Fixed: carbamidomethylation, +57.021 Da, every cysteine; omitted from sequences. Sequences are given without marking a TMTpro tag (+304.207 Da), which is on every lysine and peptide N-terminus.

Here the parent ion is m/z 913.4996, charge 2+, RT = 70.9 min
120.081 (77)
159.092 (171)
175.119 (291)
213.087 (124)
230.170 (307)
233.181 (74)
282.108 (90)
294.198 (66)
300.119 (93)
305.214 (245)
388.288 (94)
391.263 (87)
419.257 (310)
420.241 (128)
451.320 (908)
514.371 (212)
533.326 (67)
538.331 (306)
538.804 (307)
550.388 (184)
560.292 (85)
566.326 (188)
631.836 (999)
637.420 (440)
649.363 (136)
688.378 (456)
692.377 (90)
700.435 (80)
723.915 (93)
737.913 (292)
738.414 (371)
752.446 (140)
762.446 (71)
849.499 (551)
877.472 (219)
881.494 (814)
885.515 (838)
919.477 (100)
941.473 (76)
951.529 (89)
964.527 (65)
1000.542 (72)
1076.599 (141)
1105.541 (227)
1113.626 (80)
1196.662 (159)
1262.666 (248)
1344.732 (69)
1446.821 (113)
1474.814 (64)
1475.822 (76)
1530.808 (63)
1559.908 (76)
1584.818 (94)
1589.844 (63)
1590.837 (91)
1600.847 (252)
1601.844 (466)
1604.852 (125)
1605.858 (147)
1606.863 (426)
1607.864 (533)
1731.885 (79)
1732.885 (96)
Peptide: NFM[Oxidation]LDANGELLIR, probability 0.90
Modifications: oxidation on M3 | Theoretical neutral mass: 1824.9729 Da | Explained intensity: 30% | Bond coverage: 8 of 12 | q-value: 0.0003 | Neutral mass: 1824.985 Da
Peak labels:
120.081 (77) (F immonium)
159.092 (171) (?)
175.119 (291) (y1)
213.087 (124) (?)
230.170 (307) (?)
233.181 (74) (?)
282.108 (90) (?)
294.198 (66) (?)
300.119 (93) (?)
305.214 (245) (cleaved tag)
388.288 (94) (?)
391.263 (87) (a1)
419.257 (310) (b1)
420.241 (128) (?)
451.320 (908) (?)
514.371 (212) (y4)
533.326 (67) (?)
538.331 (306) (a2)
538.804 (307) (?)
550.388 (184) (?)
560.292 (85) (?)
566.326 (188) (b2)
631.836 (999) (?)
637.420 (440) (?)
649.363 (136) (b3-CH4SO)
688.378 (456) (?)
692.377 (90) (?)
700.435 (80) (y6)
723.915 (93) (?)
737.913 (292) (?)
738.414 (371) (?)
752.446 (140) (?)
762.446 (71) (b4-CH4SO)
849.499 (551) (?)
877.472 (219) (b5-CH4SO)
881.494 (814) (p-CH4SO++)
885.515 (838) (y8)
919.477 (100) (?)
941.473 (76) (b5)
951.529 (89) (?)
964.527 (65) (?)
1000.542 (72) (y9)
1076.599 (141) (?)
1105.541 (227) (?)
1113.626 (80) (y10)
1196.662 (159) (y11-CH4SO)
1262.666 (248) (?)
1344.732 (69) (?)
1446.821 (113) (?)
1474.814 (64) (?)
1475.822 (76) (?)
1530.808 (63) (?)
1559.908 (76) (?)
1584.818 (94) (?)
1589.844 (63) (?)
1590.837 (91) (?)
1600.847 (252) (?)
1601.844 (466) (?)
1604.852 (125) (?)
1605.858 (147) (?)
1606.863 (426) (?)
1607.864 (533) (?)
1731.885 (79) (?)
1732.885 (96) (?)

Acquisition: Source organism: Rattus norvegicus. Recorded for this sample: material: whole brain. Peptides were generated by digestion with trypsin. Instrument: Orbitrap Fusion (fragmentation by HCD).